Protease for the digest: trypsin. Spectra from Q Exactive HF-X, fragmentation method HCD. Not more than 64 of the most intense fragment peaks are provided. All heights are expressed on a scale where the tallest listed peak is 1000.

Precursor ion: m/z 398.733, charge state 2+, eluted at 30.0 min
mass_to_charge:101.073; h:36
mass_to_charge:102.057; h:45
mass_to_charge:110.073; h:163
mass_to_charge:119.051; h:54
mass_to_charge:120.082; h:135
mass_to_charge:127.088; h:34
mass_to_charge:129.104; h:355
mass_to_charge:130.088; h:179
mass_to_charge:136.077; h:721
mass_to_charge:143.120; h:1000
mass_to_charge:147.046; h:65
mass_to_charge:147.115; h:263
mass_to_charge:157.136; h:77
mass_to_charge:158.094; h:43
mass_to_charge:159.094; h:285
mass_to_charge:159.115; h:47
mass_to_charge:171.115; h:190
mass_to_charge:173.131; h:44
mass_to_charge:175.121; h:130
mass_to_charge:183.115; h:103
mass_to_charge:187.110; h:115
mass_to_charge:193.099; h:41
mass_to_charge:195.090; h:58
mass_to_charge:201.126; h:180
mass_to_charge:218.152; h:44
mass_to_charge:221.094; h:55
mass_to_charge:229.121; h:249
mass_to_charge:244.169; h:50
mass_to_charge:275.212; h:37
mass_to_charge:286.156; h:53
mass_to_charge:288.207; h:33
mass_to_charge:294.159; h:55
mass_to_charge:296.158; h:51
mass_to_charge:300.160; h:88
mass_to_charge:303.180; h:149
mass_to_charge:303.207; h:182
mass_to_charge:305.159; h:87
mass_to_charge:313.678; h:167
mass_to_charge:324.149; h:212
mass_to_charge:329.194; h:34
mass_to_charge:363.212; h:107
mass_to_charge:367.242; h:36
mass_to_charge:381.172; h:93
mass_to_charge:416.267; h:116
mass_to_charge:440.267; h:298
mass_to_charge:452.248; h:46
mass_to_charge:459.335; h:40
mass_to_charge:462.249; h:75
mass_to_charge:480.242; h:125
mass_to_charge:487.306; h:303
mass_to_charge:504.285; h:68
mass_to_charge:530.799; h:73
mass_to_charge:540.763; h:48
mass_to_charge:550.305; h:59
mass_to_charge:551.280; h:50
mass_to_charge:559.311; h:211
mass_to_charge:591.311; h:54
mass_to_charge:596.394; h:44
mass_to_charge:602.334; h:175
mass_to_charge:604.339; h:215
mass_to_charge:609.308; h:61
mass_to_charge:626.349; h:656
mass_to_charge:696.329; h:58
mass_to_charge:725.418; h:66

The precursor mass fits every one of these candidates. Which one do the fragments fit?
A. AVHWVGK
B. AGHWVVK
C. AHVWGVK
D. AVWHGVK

D fits best. Matched b and y ions by option: 7 for A, 4 for B, 5 for C and 9 for D.

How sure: 0.99
Peak labels:
* 110.07 = imm H
* 129.10 = y(1)-H2O
* 130.09 = y(1)-NH3
* 143.12 = a(2)
* 147.12 = y(1)
* 159.09 = imm W
* 171.12 = b(2)
* 195.09 = int(HG)
* 286.16 = int(VW)
* 294.16 = int(HGV)
* 303.21 = y(3)
* 313.68 = y(5)++
* 324.15 = int(WH)
* 363.21 = y(6)++
* 381.17 = int(WHG)
* 440.27 = y(4)
* 480.24 = int(VWHG)
* 551.28 = b(5)
* 626.35 = y(5)
* 725.42 = y(6)